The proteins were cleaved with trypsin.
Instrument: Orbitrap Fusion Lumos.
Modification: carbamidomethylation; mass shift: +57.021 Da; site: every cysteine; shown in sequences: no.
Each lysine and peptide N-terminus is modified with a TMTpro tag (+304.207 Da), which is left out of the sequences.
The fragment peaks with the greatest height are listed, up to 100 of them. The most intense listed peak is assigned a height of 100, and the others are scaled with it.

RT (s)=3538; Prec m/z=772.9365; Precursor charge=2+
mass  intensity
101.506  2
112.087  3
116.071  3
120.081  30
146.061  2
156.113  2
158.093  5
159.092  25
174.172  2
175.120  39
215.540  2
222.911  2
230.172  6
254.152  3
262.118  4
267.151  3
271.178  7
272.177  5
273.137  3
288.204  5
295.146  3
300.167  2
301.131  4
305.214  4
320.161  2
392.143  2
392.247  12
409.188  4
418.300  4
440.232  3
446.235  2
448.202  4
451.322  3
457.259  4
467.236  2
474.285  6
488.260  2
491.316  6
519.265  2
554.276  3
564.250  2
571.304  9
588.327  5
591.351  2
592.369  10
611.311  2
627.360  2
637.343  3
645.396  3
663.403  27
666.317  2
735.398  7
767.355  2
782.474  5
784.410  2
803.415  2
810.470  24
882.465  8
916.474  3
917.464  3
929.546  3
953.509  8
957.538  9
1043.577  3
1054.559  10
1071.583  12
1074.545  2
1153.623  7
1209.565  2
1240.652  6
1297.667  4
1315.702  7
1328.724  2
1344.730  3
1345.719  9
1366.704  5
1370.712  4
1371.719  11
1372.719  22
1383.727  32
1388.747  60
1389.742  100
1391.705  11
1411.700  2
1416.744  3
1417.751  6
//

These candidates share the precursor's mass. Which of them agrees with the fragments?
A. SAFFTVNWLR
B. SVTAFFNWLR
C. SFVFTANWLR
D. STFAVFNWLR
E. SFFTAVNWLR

Answer B: SVTAFFNWLR.

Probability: 0.99
Explained peaks: 112.087: imm R-NH3, 120.081: imm F, 158.093: y1-NH3, 159.092: imm W, 175.120: y1, 262.118: internal FN, 267.151: internal FF-CO, 271.178: y2-NH3, 273.137: internal NW-CO, 288.204: y2, 295.146: internal FF, 301.131: internal NW, 305.214: cleaved tag, 320.161: internal TAF, 392.247: b1, 409.188: internal FFN, 448.202: internal FNW, 457.259: y3-NH3, 474.285: y3, 491.316: b2, 519.265: y8-NH3^2+, 571.304: y4-NH3, 588.327: y4, 592.369: b3, 645.396: b4-H2O, 663.403: b4, 735.398: y5, 782.474: a5, 810.470: b5, 882.465: y6, 929.546: a6, 953.509: y7, 957.538: b6, 1054.559: y8, 1071.583: b7, 1153.623: y9